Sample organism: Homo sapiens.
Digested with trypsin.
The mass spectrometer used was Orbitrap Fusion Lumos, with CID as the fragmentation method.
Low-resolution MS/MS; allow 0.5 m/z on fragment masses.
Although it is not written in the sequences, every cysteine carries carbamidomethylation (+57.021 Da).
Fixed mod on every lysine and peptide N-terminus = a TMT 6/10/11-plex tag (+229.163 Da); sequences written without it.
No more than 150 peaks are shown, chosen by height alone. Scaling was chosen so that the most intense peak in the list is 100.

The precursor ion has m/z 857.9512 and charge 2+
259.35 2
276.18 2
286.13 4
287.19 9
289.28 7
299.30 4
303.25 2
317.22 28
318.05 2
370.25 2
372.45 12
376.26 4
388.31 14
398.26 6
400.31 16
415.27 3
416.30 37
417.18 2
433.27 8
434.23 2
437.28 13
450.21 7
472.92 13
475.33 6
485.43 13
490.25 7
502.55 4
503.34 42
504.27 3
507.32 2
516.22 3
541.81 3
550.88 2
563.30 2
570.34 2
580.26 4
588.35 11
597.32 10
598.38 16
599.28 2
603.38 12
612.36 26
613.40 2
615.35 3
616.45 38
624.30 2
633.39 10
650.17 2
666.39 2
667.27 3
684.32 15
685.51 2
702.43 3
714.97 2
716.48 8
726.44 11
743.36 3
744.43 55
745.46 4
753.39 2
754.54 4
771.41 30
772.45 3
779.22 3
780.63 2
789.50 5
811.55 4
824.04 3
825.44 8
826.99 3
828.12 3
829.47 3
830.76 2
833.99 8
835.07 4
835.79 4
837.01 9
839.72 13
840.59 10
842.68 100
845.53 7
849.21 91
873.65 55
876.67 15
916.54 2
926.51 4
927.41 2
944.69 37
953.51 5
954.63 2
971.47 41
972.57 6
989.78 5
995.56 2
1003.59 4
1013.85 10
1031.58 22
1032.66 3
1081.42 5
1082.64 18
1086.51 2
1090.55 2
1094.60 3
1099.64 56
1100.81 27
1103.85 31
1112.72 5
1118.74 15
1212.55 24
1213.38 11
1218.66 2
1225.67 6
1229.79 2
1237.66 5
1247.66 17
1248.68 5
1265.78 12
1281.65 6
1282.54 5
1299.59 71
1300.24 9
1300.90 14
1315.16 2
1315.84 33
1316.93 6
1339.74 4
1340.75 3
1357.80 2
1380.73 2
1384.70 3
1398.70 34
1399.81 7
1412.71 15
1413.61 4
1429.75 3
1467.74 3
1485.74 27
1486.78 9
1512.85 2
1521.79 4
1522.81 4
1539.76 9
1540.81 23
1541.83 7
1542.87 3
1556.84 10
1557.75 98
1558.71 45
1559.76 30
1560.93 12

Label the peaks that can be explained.
289.28 = a1, 303.25 = y2, 317.22 = b1, 388.31 = a2, 398.26 = b2-18, 416.30 = b2, 417.18 = b2 iso1, 433.27 = y3-17, 434.23 = y3-17 iso1, 450.21 = y3, 475.33 = a3, 485.43 = b3-18, 503.34 = b3, 504.27 = b3 iso1, 588.35 = a4, 597.32 = y4, 598.38 = b4-18, 599.28 = b4-18 iso1, 616.45 = b4, 666.39 = y5-18, 684.32 = y5, 685.51 = y5 iso1, 716.48 = a5, 726.44 = b5-18, 744.43 = b5, 745.46 = b5 iso1, 753.39 = y6-18, 771.41 = y6, 772.45 = y6 iso1, 825.44 = y7-17, 845.53 = a6, 849.21 = precursor-18^2, 873.65 = b6, 916.54 = a7, 926.51 = b7-18, 927.41 = b7-18 iso1, 944.69 = b7, 953.51 = y8-18, 954.63 = y8-18 iso1, 971.47 = y8, 972.57 = y8 iso1, 1003.59 = a8, 1031.58 = b8, 1032.66 = b8 iso1, 1099.64 = y9, 1100.81 = y9 iso1, 1118.74 = b9, 1212.55 = y10, 1213.38 = y10 iso1, 1237.66 = a10, 1247.66 = b10-18, 1265.78 = b10, 1281.65 = y11-18, 1299.59 = y11, 1380.73 = y12-18, 1398.70 = y12, 1399.81 = y12 iso1, 1412.71 = b11, 1413.61 = b11 iso1, 1540.81 = b12, 1541.83 = b12 iso1

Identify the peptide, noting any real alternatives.
1) SVSLQEASSFFQR [99%]

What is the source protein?
Proline-rich protein 4 (PRR4, Q16378), residues 109 to 121.

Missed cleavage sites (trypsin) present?
No site was missed.

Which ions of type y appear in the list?
y2, y3, y4, y5, y6, y8, y9, y10, y11 and y12.